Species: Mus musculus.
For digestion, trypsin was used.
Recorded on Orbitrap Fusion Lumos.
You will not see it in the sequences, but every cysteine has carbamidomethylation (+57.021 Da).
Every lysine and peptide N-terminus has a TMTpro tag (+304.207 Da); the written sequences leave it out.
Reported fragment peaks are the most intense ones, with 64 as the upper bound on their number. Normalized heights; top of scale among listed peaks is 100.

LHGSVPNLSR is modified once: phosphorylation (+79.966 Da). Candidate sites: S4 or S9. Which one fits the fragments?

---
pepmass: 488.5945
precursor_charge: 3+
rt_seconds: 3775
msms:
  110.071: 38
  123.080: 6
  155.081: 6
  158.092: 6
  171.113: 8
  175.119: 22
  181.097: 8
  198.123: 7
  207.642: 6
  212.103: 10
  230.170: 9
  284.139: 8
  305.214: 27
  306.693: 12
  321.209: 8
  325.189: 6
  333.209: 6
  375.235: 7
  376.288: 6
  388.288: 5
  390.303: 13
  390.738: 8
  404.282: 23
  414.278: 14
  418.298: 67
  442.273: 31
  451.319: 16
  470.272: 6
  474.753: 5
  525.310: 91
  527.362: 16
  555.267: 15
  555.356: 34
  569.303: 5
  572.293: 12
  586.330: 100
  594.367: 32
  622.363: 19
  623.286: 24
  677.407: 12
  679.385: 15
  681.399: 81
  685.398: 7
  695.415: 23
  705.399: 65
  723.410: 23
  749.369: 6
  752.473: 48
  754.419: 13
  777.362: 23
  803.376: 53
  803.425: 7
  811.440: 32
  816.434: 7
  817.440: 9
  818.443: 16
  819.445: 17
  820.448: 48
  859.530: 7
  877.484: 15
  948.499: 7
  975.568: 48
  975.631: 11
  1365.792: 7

The signal assigned to y3 at 375.235, y5 at 586.330 and y6 at 685.398 is compatible with S4 and not with S9. The peptide is LHGS[Phospho]VPNLSR, with the modification on S4.

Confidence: firm, 99%
Annotation: immonium H 110.071, y1-NH3 158.092, y1 175.119, whole tag 305.214, b3++ 306.693, int(PNL) 325.189, y3 375.235, a1 390.303, b5-H3PO4++ 390.738, b1 418.298, y9-H3PO4++ 474.753, a2 527.362, b2 555.356, y5-NH3 569.303, y5 586.330, b3-H2O 594.367, b4-H3PO4 681.399, y6 685.398, y7-H3PO4 754.419, y8-H3PO4 811.440, y9-H3PO4 948.499